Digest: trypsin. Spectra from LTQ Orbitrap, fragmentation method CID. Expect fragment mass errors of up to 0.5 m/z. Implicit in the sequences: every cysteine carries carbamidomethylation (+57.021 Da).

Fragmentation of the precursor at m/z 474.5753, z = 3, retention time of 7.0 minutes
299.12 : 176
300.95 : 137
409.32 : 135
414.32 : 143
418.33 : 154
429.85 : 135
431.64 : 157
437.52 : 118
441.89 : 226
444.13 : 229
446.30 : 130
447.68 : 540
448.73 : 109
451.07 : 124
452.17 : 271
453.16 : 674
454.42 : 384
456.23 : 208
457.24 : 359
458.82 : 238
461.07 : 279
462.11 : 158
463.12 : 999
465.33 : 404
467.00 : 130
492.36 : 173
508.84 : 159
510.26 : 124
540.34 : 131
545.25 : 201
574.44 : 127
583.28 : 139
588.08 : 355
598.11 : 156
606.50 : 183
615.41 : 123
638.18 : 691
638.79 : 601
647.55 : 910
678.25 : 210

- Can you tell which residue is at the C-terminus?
  That is lysine (K).

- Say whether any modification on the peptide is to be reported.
  Yes, it bears oxidation on M7.

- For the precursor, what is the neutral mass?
  (m/z − 1.00728) × 3 = 1420.704 Da.

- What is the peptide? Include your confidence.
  {"KQEETQM[Oxidation]LDRK": "very strong, 98%"}

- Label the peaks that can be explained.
  - 418.33: y3
- 446.30: b7²⁺
- 454.42: y7²⁺
- 583.28: y9²⁺
- 638.18: b10²⁺
- 647.55: y10²⁺
- 678.25: y5

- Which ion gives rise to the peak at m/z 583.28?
  m/z 583.28 is assigned as y9²⁺, that is, the last 9 residues (EETQMLDRK), charge 2+.

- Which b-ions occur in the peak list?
  b7 and b10.

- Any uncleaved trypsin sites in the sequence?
  Count: 2. Location: after K1 and R10.

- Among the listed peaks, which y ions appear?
  y3, y5, y7, y9 and y10.